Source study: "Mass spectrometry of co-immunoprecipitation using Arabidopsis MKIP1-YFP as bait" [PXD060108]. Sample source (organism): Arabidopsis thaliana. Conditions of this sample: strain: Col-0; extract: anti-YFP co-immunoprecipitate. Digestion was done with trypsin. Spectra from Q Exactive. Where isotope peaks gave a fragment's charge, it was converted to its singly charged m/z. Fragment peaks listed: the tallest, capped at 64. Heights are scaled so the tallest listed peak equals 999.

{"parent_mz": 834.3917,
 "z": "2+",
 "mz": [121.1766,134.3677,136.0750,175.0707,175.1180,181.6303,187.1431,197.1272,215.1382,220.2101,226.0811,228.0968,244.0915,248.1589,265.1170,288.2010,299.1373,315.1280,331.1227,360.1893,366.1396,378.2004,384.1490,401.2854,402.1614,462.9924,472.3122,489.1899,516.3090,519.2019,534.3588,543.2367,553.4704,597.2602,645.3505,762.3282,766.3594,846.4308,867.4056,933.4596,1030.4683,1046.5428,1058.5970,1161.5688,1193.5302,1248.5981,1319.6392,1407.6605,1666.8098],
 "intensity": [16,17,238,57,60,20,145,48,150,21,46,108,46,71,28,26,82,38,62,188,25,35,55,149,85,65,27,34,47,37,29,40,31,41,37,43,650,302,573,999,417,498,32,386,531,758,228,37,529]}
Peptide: SSSSASDLSSNEDILR (0.99)
Modifications: none; Formula: C65H110N20O31; Calculated monoisotopic mass: 1666.7646 Da; Precursor error: +2.6 ppm; Explained intensity: 46%; Cleavages seen: 12 of 15; Order not shown by the fragments: S10-N11
Ions assigned: {"933.4596": "y(8)", "1248.5981": "y(11)", "1046.5428": "y(9)", "1161.5688": "y(10)", "846.4308": "y(7)", "1319.6392": "y(12)", "401.2854": "y(3)", "402.1614": "b(5)-H2O", "331.1227": "b(4)-H2O", "175.1180": "y(1)", "175.0707": "b(2)", "516.3090": "y(4)", "244.0915": "b(3)-H2O", "645.3505": "y(5)", "489.1899": "b(6)-H2O", "288.2010": "y(2)"}